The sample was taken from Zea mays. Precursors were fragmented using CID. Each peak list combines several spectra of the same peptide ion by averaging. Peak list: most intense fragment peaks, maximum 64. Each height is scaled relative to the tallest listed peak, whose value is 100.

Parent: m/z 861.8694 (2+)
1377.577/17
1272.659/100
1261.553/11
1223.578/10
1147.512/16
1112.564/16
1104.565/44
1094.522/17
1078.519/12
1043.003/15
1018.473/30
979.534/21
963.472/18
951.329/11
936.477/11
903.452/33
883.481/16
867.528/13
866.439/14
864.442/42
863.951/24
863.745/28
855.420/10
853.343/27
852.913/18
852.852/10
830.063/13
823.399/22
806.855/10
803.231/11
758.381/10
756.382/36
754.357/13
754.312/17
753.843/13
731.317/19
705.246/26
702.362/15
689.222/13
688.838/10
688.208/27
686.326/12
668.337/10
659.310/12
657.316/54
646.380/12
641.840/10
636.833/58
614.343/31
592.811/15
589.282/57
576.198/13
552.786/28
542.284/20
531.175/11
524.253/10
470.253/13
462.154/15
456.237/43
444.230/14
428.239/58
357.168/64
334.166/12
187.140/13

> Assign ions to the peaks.
- 542.28: y4
- 657.32: y5
- 756.38: y6
- 903.45: y7
- 1018.47: y8
- 1147.51: y9
- 1261.55: y10
- 754.31: y12(2+)
- 462.15: b4
- 576.20: b5
- 705.25: b6
- 688.21: b6-NH3
- 803.23: b7-NH3
- 852.85: p-H2O(2+)
- 853.34: p-NH3(2+)
- 689.22: b6-NH3+i

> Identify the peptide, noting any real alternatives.
TNMDNEDFVDFFTK, 99%